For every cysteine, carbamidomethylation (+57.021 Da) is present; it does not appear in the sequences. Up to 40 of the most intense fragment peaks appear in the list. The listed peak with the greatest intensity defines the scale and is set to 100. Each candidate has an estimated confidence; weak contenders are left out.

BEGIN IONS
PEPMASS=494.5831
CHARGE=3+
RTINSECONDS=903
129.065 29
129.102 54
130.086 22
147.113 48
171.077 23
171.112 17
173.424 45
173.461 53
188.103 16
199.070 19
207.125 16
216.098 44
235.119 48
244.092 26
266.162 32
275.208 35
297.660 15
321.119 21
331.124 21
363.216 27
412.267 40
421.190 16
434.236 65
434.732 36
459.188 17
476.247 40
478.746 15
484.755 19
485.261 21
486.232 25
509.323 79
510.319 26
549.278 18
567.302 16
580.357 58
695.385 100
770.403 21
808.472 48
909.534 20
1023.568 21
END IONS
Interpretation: TNDQNTLDAPHKK - 0.99
Chemical formula: C61H100N20O23
Calculated mass: 1480.7270 Da
Bond coverage: 10 of 12
Protein match: Glyceraldehyde-3-phosphate dehydrogenase (gap, D5RAR0)
Residues: 181-193
Residues whose order the peaks leave open: T1-N2, N5-T6
Fragment annotation: y1-18 (129.102), y1-17 (130.086), y1 (147.113), a2 (188.103), b2-17 (199.070), internal-PH-28 (207.125), b2 (216.098), internal-PH (235.119), internal-DQ (244.092), internal-HK (266.162), y2 (275.208), b3 (331.124), internal-PHK (363.216), y3 (412.267), b4 (459.188), y4 (509.323), y10-18^2 (567.302), y5 (580.357), y6 (695.385), y7 (808.472), y9 (1023.568)

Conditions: In terms of species, the sample is from Fusobacterium nucleatum subsp. nucleatum ATCC 23726. Proteins alkylated, acetone precipitated and trypsin digested; peptides desalted and analysed by nano LC-MS/MS on an Orbitrap Fusion with PicoView ion source. Conditions of this sample: strain: ATCC 23726. The digest was prepared with trypsin. Spectra from Orbitrap Fusion, fragmentation method HCD.